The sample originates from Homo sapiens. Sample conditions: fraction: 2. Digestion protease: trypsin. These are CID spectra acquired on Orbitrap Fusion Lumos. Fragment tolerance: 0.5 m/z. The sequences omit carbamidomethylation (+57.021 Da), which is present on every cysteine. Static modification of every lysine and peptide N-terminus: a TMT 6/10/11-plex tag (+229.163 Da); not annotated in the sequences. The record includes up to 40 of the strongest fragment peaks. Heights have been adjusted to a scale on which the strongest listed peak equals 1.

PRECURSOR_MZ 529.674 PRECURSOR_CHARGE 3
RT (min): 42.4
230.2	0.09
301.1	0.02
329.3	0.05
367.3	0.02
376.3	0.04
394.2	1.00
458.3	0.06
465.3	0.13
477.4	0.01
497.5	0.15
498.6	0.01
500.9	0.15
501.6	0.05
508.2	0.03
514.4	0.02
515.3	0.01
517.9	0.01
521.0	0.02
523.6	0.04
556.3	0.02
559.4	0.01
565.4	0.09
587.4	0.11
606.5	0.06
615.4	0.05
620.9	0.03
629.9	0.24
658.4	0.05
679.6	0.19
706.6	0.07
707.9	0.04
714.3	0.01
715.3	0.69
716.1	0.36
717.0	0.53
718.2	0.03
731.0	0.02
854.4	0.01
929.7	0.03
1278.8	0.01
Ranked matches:
1) VEEAPVKK [very high, 99%]
Mods: only the fixed ones
Calculated monoisotopic mass: 1586.0012 Da
Source protein: Biorientation of chromosomes in cell division protein 1-like 1 (BOD1L1, Q8NFC6)
Organism: Homo sapiens
Order not shown by the fragments: P5-V6
Fragment annotation: a1 at 301.1; b1 at 329.3; y1 at 376.3; b2 at 458.3; y4++ at 465.3; y5++ at 500.9; y6++ at 565.4; b3 at 587.4; b7++ at 606.5; y7-H2O++ at 620.9; y7++ at 629.9; b4 at 658.4; b6 at 854.4; y4 at 929.7